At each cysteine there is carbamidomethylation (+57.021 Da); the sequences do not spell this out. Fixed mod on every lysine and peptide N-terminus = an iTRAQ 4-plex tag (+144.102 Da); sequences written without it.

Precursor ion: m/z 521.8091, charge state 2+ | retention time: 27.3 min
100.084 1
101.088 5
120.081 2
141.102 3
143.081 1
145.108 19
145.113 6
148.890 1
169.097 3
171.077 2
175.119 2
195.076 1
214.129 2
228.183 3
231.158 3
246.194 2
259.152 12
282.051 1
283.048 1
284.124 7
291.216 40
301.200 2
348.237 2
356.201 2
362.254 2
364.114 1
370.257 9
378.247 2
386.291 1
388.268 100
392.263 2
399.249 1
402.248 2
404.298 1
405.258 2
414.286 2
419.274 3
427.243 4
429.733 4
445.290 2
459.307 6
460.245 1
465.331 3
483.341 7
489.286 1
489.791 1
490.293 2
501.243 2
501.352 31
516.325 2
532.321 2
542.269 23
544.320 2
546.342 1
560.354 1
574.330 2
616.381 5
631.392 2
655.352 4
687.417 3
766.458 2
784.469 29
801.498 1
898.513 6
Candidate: NPADLPK
Certainty: confident
Lower-ranked matches: n/a
Elemental formula: C41[13C]6H79N11[15N]2O13
Calculated monoisotopic mass: 1041.6062 Da
Bonds covered: 6 of 6
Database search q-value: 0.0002
From protein: Elongation factor 2 (EEF2, P13639)
Species: Homo sapiens
Measured neutral mass: 1041.604 Da
Residues whose order the peaks leave open: none
Matched peaks: 291.216 [y1 +K]; 388.268 [y2 +P]; 501.352 [y3 +L]; 616.381 [y4 +D]; 687.417 [y5 +A]; 784.469 [y6 +P]; 259.152 [b1 +N]; 427.243 [b3 +PA]; 542.269 [b4 +D]; 655.352 [b5 +L]; 370.257 [y2-18]; 483.341 [y3-18]; 766.458 [y6-18]; 231.158 [a1]; 399.249 [a3]; 141.102 [internal-PA-28]; 169.097 [internal-PA]; 284.124 [internal-PAD]; 145.108 [intact tag]

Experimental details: Taxon: Homo sapiens. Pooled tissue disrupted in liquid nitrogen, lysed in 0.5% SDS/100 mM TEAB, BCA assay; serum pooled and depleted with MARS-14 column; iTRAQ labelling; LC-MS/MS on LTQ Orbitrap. Recorded for this sample: material: brain vessel tissue; groups in itraq mix: control and three intracranial aneurysm subgroups (pooled). Cleavage enzyme: trypsin. Acquisition: HCD on LTQ Orbitrap.